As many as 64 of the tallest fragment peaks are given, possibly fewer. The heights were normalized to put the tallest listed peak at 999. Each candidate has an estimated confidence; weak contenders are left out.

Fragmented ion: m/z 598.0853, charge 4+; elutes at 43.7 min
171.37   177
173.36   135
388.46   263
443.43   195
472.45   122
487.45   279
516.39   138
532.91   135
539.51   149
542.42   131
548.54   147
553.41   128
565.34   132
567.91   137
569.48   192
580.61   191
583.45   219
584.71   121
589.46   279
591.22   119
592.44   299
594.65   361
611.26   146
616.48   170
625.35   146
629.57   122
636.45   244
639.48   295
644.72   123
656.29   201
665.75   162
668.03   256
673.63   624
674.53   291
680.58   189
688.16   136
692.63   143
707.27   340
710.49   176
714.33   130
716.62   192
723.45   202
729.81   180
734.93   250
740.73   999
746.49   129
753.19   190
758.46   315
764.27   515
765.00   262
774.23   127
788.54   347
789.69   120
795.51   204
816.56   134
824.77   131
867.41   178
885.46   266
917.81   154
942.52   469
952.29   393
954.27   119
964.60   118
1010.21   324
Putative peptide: VATVLASVKHKEAIGPDGEVVNR
Assignment confidence: 99%
Molecular formula: C104H177N31O33
Calculated monoisotopic mass: 2388.3125 Da
Precursor error: -0.2 ppm
Explained intensity: 40%
Cleavages seen: 12 of 22
Protein match: Caskin-1 isoform X1 (CASKIN1, A0ABM5EZ74)
Location: 1163-1185
Protein's organism: Pogona vitticeps
Assignments: 171.37 -> b2 | 388.46 -> y3 | 487.45 -> y4 | 567.91 -> b11(2+) | 616.48 -> y5 | 673.63 -> y6 | 674.53 -> y6 iso1 | 692.63 -> y13(2+) | 740.73 -> y21(3+) | 753.19 -> b15(2+) | 764.27 -> y22(3+) | 788.54 -> y7 | 789.69 -> y7 iso1 | 885.46 -> y8 | 942.52 -> y9 | 952.29 -> b19(2+) | 1010.21 -> y19(2+)

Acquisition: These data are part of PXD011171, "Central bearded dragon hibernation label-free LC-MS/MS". The sample originates from Pogona vitticeps. The enzyme used for digestion was trypsin. Measurements were performed with Orbitrap Fusion Lumos as the instrument. Fragments were measured at unit resolution, so match them within 0.5 m/z.